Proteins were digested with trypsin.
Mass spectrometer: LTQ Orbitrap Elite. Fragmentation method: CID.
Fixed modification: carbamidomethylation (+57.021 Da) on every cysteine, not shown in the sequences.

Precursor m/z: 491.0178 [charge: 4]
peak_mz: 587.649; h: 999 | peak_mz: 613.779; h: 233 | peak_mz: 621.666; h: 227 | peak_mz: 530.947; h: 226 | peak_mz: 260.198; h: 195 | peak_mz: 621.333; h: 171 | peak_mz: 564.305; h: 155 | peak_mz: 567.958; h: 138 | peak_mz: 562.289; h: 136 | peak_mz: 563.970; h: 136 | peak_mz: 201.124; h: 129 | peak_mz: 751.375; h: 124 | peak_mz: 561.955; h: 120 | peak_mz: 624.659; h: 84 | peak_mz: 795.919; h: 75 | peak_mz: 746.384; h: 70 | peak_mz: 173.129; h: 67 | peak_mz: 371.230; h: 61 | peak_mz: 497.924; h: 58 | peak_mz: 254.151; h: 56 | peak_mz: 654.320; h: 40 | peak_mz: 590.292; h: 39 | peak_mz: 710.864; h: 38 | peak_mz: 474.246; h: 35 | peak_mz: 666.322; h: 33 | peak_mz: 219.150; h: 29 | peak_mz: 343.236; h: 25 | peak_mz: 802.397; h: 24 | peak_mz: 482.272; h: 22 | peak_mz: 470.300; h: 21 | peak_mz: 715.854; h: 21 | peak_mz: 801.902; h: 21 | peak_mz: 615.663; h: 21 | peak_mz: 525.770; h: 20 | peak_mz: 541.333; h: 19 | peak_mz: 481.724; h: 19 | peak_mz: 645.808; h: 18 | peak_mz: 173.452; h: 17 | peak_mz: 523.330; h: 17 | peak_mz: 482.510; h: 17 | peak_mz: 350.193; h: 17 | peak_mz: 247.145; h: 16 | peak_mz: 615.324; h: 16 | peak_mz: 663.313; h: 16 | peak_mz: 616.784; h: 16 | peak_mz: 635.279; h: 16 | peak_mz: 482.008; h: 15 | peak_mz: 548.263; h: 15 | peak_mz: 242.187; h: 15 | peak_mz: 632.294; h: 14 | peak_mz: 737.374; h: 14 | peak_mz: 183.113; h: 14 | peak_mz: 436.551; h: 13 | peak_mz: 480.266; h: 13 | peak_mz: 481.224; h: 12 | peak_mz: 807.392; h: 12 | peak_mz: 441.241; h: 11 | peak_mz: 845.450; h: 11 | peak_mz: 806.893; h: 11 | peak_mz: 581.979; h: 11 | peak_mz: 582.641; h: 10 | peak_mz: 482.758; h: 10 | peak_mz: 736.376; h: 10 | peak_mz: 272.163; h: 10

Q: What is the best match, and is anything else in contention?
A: VTAVVALQEGHSLSHGDLK
Estimated confidence: 0.99

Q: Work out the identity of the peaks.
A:
mz,ion
173.13,a2
183.11,b2-H2O
201.12,b2
242.19,y2-H2O
254.15,b3-H2O
260.20,y2
272.16,b3
343.24,a4
371.23,b4
436.55,y12+++
470.30,b5
474.25,y13+++
497.92,y14+++
523.33,b6-H2O
525.77,y10++
530.95,y15+++
541.33,b6
563.97,y16+++
564.31,y16+++ 13C
567.96,b17+++
587.65,y17+++
590.29,y11++
621.33,y18+++
621.67,y18+++ 13C
645.81,y12-NH3++
654.32,y12++
710.86,y13++
737.37,y14-H2O++
746.38,y14++
795.92,y15++
845.45,y16++

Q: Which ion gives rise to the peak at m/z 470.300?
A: That peak, m/z 470.300, is b5: the first 5 residues (VTAVV), charge 1+.